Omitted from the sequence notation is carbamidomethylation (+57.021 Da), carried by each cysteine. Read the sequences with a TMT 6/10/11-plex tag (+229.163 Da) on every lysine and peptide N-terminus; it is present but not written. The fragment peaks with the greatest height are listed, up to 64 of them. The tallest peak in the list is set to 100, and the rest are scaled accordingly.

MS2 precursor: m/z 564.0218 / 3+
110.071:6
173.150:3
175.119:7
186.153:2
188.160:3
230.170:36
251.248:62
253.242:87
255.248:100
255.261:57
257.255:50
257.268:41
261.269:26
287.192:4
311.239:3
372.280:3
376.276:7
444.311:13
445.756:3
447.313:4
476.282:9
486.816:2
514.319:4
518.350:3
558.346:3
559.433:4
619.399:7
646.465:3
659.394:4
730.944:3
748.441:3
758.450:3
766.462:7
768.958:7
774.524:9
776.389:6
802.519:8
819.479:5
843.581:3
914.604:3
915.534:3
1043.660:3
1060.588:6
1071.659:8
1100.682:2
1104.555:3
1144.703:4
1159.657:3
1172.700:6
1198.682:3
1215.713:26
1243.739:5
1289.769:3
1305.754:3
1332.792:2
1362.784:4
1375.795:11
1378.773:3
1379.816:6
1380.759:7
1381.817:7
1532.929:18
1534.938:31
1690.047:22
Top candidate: GLNKAETAAK (highly likely)
Modified residues: only the fixed ones
Chemical formula: C66[13C]12H135N16[15N]3O21
Calculated monoisotopic mass: 1689.0394 Da
Error: +2.5 ppm
Neutral mass: 1689.044 Da
Cleavage: one end was not made by the enzyme
Stretches of unproven order: L2-N3
Annotated peaks:
intact tag 230.17
b1 287.19
a2 372.28
y1 376.28
y2 447.31
b3 514.32
y3 518.35
precursor-NH3+++ 558.35
y4 619.40
y5 748.44
y6 819.48
a6 1043.66
b6 1071.66
a7 1144.70
b7 1172.70
b8 1243.74
precursor 1690.05

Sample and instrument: The sample comes from Cyprinodon variegatus. The sample: run type: fraction series; material: liver; sex: male; TMT mix: 5 ethinyl estradiol 100 ng/L pools and 5 solvent control (DMSO) pools; time: 7 days exposure. The protease used was trypsin. For these measurements the instrument was LTQ Orbitrap Elite.